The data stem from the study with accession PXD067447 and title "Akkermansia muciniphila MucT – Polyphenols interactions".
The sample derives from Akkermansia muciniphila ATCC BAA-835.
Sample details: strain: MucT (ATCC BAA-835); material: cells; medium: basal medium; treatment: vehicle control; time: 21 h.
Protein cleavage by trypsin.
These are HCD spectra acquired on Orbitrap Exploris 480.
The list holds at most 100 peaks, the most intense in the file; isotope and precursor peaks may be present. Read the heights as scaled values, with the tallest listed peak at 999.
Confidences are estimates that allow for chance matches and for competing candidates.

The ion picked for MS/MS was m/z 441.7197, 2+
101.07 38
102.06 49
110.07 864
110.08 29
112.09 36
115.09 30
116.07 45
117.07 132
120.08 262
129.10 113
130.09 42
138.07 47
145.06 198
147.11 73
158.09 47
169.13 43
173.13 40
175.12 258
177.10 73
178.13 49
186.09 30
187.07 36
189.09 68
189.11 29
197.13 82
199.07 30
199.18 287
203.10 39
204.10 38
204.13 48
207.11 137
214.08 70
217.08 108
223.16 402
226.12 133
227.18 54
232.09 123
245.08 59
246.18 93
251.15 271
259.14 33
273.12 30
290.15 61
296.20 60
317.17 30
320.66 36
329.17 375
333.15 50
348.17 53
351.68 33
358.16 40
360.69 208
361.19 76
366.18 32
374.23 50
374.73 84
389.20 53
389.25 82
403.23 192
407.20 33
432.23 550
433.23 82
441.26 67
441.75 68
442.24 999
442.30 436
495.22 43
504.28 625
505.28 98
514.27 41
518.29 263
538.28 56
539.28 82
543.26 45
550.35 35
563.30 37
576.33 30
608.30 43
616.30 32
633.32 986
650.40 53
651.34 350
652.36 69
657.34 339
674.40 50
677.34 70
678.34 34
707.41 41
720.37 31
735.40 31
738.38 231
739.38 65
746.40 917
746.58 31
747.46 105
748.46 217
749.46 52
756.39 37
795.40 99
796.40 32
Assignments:
| m/z | ion |
|---|---|
| 175.12 | y1 |
| 290.15 | y2 |
| 403.23 | y3 |
| 504.28 | y4 |
| 651.34 | y5 |
| 738.38 | y6 |
| 795.40 | y7 |
| 145.06 | b2 |
| 232.09 | b3 |
| 158.09 | y1-NH3 |
| 273.12 | y2-NH3 |
| 317.17 | y5-H2O++ |
| 720.37 | y6-H2O |
| 360.69 | y6-H2O++ |
| 389.20 | y7-H2O++ |
| 214.08 | b3-H2O |
| 117.07 | a2 |
| 204.10 | a3 |
| 112.09 | imm R-NH3 |
| 120.08 | imm F |
| 505.28 | y4 13C |
| 739.38 | y6 13C |
| 796.40 | y7 13C |
Proposed peptides:
- SGSFTLDR, probability 99%
Modified residues: none; Molecular formula: C37H59N11O14; Theoretical neutral mass: 881.4243 Da; Error: +0.6 ppm; Explained intensity: 24%; Backbone bonds with an ion: 7 of 7; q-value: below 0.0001; Organism: Akkermansia muciniphila; Order not fixed by the main ion series: none